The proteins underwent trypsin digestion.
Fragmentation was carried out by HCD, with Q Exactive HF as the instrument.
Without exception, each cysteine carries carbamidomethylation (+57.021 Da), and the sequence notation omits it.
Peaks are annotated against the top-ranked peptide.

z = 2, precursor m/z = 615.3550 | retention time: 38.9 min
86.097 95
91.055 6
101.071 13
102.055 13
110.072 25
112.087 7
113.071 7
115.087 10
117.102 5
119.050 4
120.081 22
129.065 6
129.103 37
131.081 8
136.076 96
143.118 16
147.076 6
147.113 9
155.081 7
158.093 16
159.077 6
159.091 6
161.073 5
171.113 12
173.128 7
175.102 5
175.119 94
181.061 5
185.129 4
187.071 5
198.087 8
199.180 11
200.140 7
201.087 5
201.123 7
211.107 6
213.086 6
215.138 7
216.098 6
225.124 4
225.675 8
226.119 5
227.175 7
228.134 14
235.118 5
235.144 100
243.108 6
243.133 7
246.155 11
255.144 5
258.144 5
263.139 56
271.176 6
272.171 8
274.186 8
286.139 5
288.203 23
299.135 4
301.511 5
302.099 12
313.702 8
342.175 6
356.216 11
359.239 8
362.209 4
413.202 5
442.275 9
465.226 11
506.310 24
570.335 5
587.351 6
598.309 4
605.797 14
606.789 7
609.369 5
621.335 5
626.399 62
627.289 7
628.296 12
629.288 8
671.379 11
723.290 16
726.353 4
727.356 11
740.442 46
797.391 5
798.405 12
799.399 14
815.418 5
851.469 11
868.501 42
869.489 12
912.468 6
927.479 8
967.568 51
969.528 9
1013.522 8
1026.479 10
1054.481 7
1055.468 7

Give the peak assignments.
86.097	immonium L/I
101.071	immonium Q
112.087	immonium R-NH3
136.076	immonium Y
158.093	y(1)-NH3
175.119	y(1)
199.180	LL-CO internal
200.140	VQ-CO internal
226.119	PQ internal
227.175	LL internal
228.134	VQ internal
235.144	a(2)
243.108	QN internal
263.139	b(2)
271.176	y(2)-NH3
288.203	y(2)
313.702	y(5)++
342.175	VQN internal
362.209	b(3)
609.369	y(5)-NH3
626.399	y(5)
740.442	y(6)
851.469	y(7)-NH3
868.501	y(7)
967.568	y(8)

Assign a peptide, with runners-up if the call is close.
{"YVVQNPQLLR": "firm"}

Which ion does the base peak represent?
Ion a(2) is the peak at m/z 235.144: the first 2 residues (YV), charge 1+, minus CO.